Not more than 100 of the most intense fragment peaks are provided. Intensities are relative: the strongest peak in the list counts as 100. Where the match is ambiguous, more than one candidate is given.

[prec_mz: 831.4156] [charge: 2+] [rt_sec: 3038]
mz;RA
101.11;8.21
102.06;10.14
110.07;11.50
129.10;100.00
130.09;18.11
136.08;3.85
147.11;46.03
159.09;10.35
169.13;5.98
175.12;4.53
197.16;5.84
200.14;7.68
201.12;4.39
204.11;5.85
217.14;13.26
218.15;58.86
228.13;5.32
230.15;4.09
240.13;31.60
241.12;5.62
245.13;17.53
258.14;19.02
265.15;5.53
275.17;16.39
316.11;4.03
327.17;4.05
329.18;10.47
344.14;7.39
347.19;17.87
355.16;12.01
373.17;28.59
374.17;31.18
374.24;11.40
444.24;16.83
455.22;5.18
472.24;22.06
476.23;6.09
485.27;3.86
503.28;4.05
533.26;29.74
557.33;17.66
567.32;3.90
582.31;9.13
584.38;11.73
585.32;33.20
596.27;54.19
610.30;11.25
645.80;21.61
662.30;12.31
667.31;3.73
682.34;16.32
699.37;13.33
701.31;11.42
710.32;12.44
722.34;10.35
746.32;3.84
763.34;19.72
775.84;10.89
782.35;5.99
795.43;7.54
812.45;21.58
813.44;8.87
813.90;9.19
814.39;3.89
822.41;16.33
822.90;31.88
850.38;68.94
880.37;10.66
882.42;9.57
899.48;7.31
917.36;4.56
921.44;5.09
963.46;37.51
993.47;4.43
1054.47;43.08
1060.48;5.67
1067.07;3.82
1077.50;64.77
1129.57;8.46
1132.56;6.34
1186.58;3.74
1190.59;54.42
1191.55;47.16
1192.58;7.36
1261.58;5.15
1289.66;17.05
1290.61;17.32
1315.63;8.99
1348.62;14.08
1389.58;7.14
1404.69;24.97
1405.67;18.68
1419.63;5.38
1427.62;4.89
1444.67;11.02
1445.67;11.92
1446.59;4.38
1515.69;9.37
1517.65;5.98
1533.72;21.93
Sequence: KEDVLNLSTEGEEAK - very high
Molecular formula: C69H116N18O29
Mass error: +0.7 ppm
Bonds covered: 14 of 14
Order taken from the database: none
Assigned peaks: y1-H2O = 129.10 | y8 = 850.38 | y10 = 1077.50 | y2 = 218.15 | y11 = 1190.59 | y1 = 147.11 | y9 = 963.46 | b5 = 585.32 | prec-NH3++ = 822.90 | b2-H2O = 240.13 | y5 = 533.26 | b3 = 373.17 | y13 = 1404.69 | b4 = 472.24 | y14 = 1533.72 | b7 = 812.45 | y7 = 763.34 | b2 = 258.14 | y1-NH3 = 130.09 | y3 = 347.19 | a5 = 557.33 | y12 = 1289.66 | a4 = 444.24 | prec-H2O++ = 822.41 | b6-NH3 = 682.34 | b6 = 699.37 | y6 = 662.30 | b3-H2O = 355.16 | b13 isotope = 1445.67 | b13 = 1444.67 | y3-H2O = 329.18 | imm E = 102.06 | b12 = 1315.63 | b10 = 1129.57 | a1 = 101.11 | y2-H2O = 200.14 | b7-NH3 = 795.43 | EDV internal = 344.14 | b8 = 899.48 | y4 = 476.23 | y10-NH3 = 1060.48 | b2-NH3 = 241.12 | LN internal = 228.13 | b4-NH3 = 455.22 | y2-NH3 = 201.12 | a2 = 230.15 | EGE internal = 316.11 | b5-H2O = 567.32 | y7-NH3 = 746.32 | b11 = 1186.58
Looks chimeric with: LMEVHGDYSEEVGAK (2+), giving b2 = 245.13 | y3 = 275.17 | b3 = 374.17 | y4 = 374.24 | y5 = 503.28 | b5 = 610.30 | b7 = 782.35 | y8 = 882.42 | y10 = 1054.47 | y13 = 1419.63 | b14 = 1517.65

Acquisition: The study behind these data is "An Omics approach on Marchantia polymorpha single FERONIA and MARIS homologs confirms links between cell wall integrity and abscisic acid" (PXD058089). The sample was prepared from Marchantia polymorpha. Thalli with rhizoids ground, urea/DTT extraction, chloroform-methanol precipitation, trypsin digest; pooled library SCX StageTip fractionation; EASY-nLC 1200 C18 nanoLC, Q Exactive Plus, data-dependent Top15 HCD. Conditions of this sample: run type: fraction series; material: thallus with rhizoids; pooled conditions: Tak-1, Tak-2, Mpfer-1, Mpmri-1; extract: strong cation exchange fractionation; fraction: SCX fraction 6. Enzyme: trypsin. The mass spectrometer used was Q Exactive Plus, with HCD as the fragmentation method.